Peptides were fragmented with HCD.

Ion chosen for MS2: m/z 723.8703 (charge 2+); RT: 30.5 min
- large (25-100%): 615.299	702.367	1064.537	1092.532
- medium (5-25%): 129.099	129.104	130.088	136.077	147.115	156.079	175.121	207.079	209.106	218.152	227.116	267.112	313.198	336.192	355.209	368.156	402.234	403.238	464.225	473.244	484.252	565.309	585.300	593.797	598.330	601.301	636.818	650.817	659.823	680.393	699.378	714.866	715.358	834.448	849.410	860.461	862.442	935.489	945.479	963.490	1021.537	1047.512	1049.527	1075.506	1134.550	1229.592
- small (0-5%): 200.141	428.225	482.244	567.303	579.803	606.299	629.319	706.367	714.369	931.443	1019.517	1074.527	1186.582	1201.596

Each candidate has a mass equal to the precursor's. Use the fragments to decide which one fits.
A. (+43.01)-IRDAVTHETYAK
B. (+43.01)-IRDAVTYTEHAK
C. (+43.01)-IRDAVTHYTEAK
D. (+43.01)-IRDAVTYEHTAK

The answer is B. Matching the b and y ions to the spectrum gives 12 for A, 19 for B, 12 for C and 14 for D.

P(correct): 0.99
Peak assignments: 147.115 [y1], 218.152 [y2], 355.209 [y3], 484.252 [y4], 585.300 [y5], 849.410 [y7], 1019.517 [y9], 1134.550 [y10], 313.198 [b2], 428.225 [b3], 598.330 [b5], 699.378 [b6], 862.442 [b7], 963.490 [b8], 482.244 [b8²⁺], 1092.532 [b9], 1229.592 [b10], 615.299 [b10²⁺], 650.817 [b11²⁺], 130.088 [y1-NH3], 200.141 [y2-H2O], 636.818 [y11-H2O²⁺], 945.479 [b8-H2O], 473.244 [b8-H2O²⁺], 1074.527 [b9-H2O], 1075.506 [b9-NH3], 606.299 [b10-H2O²⁺], 129.104 [a1], 834.448 [a7], 935.489 [a8], 1064.537 [a9], 1201.596 [a10], 714.866 [prec-H2O²⁺], 715.358 [prec-NH3²⁺], 209.106 [int HA], 368.156 [int TEH], 136.077 [imm. Y]